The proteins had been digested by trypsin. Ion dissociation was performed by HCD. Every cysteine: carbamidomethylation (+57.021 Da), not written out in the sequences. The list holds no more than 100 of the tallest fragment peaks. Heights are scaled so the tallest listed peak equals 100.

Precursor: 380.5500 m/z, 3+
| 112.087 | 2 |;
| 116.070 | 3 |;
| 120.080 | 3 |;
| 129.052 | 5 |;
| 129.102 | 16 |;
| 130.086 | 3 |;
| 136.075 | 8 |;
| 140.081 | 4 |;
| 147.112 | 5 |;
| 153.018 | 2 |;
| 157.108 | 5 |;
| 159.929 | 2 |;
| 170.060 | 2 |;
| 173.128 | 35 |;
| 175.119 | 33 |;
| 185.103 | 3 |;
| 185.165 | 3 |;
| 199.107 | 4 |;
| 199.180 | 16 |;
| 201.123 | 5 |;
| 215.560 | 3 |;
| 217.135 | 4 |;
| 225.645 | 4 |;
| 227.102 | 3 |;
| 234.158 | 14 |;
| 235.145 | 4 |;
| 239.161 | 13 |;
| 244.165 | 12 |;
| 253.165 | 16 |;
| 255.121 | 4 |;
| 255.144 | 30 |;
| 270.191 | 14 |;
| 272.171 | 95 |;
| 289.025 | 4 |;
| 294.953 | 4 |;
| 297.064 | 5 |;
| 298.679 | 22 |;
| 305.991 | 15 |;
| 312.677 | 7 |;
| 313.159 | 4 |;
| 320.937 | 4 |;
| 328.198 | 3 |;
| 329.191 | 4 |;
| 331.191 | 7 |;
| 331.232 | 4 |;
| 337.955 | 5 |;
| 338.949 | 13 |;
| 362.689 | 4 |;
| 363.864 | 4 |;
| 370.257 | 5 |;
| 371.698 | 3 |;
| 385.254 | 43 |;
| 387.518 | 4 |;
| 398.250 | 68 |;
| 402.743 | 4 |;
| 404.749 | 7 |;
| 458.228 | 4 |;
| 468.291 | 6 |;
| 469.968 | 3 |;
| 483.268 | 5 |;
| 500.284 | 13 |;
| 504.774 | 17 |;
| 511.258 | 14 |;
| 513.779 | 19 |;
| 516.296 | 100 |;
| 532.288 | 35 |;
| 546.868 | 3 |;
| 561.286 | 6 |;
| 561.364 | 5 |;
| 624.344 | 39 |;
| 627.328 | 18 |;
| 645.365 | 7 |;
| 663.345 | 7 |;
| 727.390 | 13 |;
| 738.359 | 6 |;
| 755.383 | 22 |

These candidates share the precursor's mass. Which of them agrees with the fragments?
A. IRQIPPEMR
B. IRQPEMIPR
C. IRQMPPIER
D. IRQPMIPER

B, IRQPEMIPR. Totals of matched b and y ions: 6 for A, 12 for B, 6 for C and 6 for D.

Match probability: 99%
Interpreted peaks: 112.087 R-NH3 immonium | 157.108 y1-H2O | 175.119 y1 | 199.107 PE-CO internal | 227.102 PE internal | 253.165 b2-NH3 | 255.144 y2-NH3 | 270.191 b2 | 272.171 y2 | 312.677 b5++ | 362.689 y6-H2O++ | 370.257 a3 | 371.698 y6++ | 385.254 y3 | 398.250 b3 | 483.268 b8++ | 504.774 y8-H2O++ | 511.258 RQPE internal | 513.779 y8++ | 516.296 y4 | 624.344 b5 | 627.328 y5-H2O | 727.390 a6 | 738.359 b6-NH3 | 755.383 b6